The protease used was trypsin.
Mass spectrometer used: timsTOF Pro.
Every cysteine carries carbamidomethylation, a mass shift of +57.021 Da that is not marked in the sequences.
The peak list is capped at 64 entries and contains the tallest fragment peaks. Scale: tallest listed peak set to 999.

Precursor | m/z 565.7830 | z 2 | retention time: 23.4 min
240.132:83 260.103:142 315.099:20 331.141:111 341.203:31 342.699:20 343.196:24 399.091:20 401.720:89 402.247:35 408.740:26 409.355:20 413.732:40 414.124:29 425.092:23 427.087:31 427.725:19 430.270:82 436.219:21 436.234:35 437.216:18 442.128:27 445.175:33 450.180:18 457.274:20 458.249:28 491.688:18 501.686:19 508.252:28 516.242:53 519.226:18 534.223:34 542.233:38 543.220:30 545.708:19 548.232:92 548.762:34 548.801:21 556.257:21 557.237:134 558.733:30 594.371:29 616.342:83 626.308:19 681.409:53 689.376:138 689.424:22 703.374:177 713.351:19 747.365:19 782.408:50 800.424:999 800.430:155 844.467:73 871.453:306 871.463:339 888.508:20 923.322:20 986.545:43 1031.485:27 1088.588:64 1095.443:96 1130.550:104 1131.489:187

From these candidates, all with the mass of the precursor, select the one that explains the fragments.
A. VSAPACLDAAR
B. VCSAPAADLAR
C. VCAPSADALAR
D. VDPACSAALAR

Option C: VCAPSADALAR. Number of matched b and y ions: 3 for A, 6 for B, 10 for C and 4 for D.

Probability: 99%
Ion assignments: {"430.270": "y_4", "616.342": "y_6", "703.374": "y_7", "800.424": "y_8", "871.463": "y_9", "436.234": "y_9^2+", "1031.485": "y_10", "516.242": "y_10^2+", "260.103": "b_2", "331.141": "b_3", "782.408": "y_8-18", "427.725": "y_9-17^2+"}